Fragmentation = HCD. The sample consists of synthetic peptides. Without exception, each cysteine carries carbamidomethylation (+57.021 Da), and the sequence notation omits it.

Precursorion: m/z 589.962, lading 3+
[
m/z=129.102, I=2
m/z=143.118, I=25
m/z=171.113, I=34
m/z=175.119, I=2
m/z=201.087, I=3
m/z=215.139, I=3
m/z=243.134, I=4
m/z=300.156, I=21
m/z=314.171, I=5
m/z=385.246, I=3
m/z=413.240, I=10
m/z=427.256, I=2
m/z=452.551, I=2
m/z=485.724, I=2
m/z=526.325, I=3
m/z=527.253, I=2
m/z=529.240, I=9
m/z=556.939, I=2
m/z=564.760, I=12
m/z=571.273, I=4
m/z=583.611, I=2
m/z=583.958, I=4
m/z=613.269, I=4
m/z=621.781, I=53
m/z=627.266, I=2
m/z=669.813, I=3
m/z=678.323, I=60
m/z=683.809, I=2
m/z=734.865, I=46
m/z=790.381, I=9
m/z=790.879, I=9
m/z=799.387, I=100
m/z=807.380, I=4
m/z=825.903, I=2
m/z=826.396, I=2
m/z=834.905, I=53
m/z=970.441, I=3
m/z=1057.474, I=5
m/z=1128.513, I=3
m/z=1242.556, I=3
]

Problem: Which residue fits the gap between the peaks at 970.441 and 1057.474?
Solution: Taking the difference yields 87.033, in agreement with serine (S), residue mass 87.032.

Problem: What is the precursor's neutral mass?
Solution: Applying (m/z − 1.00728) × 3 yields 1766.864 Da.

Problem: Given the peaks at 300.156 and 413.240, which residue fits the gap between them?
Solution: Taking the difference yields 113.084, in agreement with leucine or isoleucine (L/I), residue mass 113.084.

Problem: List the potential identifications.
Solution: VAELINASYCENTKR, probability 99%

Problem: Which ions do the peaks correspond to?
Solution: 143.12: a2, 171.11: b2, 175.12: y1, 201.09: internal AE, 215.14: internal EL-CO, 243.13: internal EL, 300.16: b3, 314.17: internal AEL, 385.25: a4, 413.24: b4, 427.26: internal AELI, 485.72: y7++, 526.33: b5, 529.24: y8++, 556.94: y14+++, 564.76: y9++, 583.96: precursor-H2O+++, 613.27: y10-NH3++, 621.78: y10++, 669.81: y11-NH3++, 678.32: y11++, 734.87: y12++, 790.38: y13-H2O++, 790.88: y13-NH3++, 799.39: y13++, 807.38: y6, 825.90: y14-H2O++, 826.40: y14-NH3++, 834.91: y14++, 970.44: y7, 1057.47: y8, 1128.51: y9, 1242.56: y10